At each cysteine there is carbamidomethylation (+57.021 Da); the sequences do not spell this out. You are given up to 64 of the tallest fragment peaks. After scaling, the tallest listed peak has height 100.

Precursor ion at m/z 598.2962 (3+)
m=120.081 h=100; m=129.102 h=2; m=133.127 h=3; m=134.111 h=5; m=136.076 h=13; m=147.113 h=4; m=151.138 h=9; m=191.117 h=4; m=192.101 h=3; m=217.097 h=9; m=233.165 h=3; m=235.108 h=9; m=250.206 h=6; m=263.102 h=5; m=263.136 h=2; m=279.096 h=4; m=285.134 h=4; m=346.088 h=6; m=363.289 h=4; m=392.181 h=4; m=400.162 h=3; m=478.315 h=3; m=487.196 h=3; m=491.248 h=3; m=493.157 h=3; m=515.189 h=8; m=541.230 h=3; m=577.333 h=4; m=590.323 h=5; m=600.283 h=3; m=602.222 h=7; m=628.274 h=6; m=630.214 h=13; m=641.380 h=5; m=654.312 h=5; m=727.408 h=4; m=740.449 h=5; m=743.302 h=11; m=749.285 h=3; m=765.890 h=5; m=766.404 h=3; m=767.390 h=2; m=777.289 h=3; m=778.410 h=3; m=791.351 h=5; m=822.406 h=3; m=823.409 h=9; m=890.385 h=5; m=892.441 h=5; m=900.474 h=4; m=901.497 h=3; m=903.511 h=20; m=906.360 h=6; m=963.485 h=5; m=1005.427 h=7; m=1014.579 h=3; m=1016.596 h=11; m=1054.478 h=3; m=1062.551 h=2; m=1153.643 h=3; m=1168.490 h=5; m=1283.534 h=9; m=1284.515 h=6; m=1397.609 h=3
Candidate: FDDDFHIYVYDLVK[+4.0251] (prob. 99%)
Calculated monoisotopic mass: 1791.8658 Da | Mass error: +0.6 ppm | Matched intensity: 61% | Backbone bonds with an ion: 12 of 13 | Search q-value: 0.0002
Marked peaks: [(120.081, "immonium F"), (133.127, "y(1)-H2O"), (134.111, "y(1)-NH3"), (136.076, "immonium Y"), (151.138, "y(1)"), (235.108, "a(2)"), (250.206, "y(2)"), (263.102, "b(2)"), (279.096, "int YD"), (285.134, "int FH"), (346.088, "int DDD"), (363.289, "y(3)"), (392.181, "int YDL"), (400.162, "int DFH"), (478.315, "y(4)"), (491.248, "int VYDL"), (493.157, "b(4)"), (515.189, "int DDFH"), (541.230, "int YVYD"), (577.333, "y(9)^2"), (641.380, "y(5)"), (740.449, "y(6)"), (749.285, "a(6)"), (765.890, "y(12)^2"), (777.289, "b(6)"), (823.409, "y(13)^2"), (903.511, "y(7)"), (1016.596, "y(8)"), (1153.643, "y(9)")]

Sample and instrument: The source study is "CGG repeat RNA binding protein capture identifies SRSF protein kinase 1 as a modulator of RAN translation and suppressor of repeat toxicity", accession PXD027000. Source species: Homo sapiens. The proteins were cleaved with trypsin. Measured on Orbitrap Fusion (HCD).